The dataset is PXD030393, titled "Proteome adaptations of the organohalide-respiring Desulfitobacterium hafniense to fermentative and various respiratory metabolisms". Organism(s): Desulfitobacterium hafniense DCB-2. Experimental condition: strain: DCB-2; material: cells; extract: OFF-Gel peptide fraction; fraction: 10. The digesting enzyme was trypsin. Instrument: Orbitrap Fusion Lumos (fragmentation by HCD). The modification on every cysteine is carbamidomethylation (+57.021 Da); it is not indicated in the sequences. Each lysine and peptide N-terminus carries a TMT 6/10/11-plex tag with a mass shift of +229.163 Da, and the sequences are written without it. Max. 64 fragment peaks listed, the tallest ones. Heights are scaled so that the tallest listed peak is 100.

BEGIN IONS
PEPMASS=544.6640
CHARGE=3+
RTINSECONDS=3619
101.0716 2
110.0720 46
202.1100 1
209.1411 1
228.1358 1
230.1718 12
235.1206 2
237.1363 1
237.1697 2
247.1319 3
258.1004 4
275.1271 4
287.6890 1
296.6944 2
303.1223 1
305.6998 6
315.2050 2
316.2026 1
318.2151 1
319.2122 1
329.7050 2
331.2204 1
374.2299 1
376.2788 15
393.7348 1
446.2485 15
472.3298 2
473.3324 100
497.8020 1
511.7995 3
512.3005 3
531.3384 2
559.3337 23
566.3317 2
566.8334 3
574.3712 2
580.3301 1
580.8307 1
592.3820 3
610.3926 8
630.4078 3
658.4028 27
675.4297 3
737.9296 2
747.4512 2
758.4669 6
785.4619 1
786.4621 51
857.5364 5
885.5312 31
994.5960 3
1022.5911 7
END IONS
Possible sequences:
#1 TDLVQVHHPK (99%)
Mods: only the fixed ones | Molecular formula: C68[13C]8H124N18[15N]2O19 | Calculated mass: 1630.9561 Da | Precursor error: +8.6 ppm | Intensity explained: 92% | Bond coverage: 9 of 9 | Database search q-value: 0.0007 | Protein: ABC transporter related (Dhaf_3252, B8G1L8) | Protein's organism: Desulfitobacterium hafniense | Neutral mass: 1630.970 Da
Matched peaks: Q immonium at 101.0716; H immonium at 110.0720; VH-CO internal at 209.1411; VQ internal at 228.1358; cleaved tag at 230.1718; HP internal at 235.1206; VH internal at 237.1363; y2++ at 237.1697; HH-CO internal at 247.1319; HH internal at 275.1271; y3++ at 305.6998; b1 at 331.2204; y4++ at 374.2299; y1 at 376.2788; b2 at 446.2485; y2 at 473.3324; b7++ at 511.7995; b7++ isotope at 512.3005; a3 at 531.3384; b3 at 559.3337; b8++ at 580.3301; b8++ isotope at 580.8307; y3-H2O at 592.3820; y3 at 610.3926; a4 at 630.4078; b4 at 658.4028; y4 at 747.4512; a5 at 758.4669; b5 at 786.4621; a6 at 857.5364; b6 at 885.5312; a7 at 994.5960; b7 at 1022.5911